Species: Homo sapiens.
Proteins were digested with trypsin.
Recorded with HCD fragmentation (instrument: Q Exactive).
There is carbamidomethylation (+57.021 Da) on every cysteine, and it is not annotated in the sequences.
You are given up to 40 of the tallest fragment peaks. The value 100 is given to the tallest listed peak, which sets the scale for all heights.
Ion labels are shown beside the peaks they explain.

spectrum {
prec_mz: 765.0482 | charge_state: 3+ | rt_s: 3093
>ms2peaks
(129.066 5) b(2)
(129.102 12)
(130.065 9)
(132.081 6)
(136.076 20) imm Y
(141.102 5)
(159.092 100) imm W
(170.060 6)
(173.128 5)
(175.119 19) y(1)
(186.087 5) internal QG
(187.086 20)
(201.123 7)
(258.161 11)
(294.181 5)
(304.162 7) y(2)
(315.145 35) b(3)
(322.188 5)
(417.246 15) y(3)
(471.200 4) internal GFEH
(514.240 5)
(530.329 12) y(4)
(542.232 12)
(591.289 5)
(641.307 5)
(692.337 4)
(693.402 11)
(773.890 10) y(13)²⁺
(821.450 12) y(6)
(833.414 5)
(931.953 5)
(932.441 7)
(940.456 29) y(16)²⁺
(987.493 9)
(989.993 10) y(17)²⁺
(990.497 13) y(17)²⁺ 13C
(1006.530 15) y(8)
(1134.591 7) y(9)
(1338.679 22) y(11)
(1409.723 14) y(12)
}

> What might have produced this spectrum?
GAWVGFEHAGFQGQQYILER (high)